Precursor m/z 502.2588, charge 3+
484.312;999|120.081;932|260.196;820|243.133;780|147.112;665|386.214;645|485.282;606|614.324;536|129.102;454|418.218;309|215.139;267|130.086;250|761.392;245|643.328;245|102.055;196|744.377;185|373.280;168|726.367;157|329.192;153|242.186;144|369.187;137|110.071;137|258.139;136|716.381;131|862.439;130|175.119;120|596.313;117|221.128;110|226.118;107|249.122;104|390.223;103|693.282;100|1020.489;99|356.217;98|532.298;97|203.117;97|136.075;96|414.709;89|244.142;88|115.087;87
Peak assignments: 175.119 [y1]; 329.192 [y3]; 386.214 [y4]; 485.282 [y5]; 614.324 [y6]; 761.392 [y7]; 862.439 [y8]; 418.218 [b4]; 258.139 [b5²⁺]; 643.328 [b6]; 744.377 [b7]; 1020.489 [b9]; 369.187 [y4-NH3]; 596.313 [y6-H2O]; 726.367 [b7-H2O]; 390.223 [a4]; 716.381 [a7]; 221.128 [int(TF-CO)]; 226.118 [int(PQ)]; 249.122 [int(TF)]; 102.055 [immonium E]; 120.081 [immonium F]
First choice: GRGFPQTFEVGPGR
Confidence: 99%
Elemental formula: C67H101N21O19
Share of listed intensity explained: 50%
Bond coverage: 9 of 13
Protein: Malonyl-CoA-acyl carrier protein transacylase, mitochondrial (MCAT, Q8IVS2)
Residues: 339-352
Organism: Homo sapiens
Observed mass: 1503.755 Da

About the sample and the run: The origin of the sample is Homo sapiens. The sample: strain: HEK293; material: cells; extract: total proteome; method: SILAC labelling; fraction: 08. Proteins were digested with trypsin. Ion dissociation was performed by HCD.